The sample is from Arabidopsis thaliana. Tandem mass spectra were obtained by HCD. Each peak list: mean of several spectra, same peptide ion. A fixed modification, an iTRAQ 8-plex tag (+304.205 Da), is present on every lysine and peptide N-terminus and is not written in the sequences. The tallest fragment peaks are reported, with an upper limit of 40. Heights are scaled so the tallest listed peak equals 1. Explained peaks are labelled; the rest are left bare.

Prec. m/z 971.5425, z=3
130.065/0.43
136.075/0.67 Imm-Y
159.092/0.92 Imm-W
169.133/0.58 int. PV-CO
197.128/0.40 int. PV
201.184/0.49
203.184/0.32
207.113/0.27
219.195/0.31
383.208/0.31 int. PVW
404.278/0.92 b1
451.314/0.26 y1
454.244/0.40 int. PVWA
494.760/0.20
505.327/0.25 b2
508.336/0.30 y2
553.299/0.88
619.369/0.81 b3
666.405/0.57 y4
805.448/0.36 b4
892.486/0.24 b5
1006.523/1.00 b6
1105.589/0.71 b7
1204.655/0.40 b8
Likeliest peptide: VTNWSNVVIAYEPVWAIGTGK
Probability correct: 0.99
Modified residues: only the fixed ones
Formula: C122[13C]14H210N32[15N]2O36
Explained intensity: 76%
Cleavages seen: 11 of 20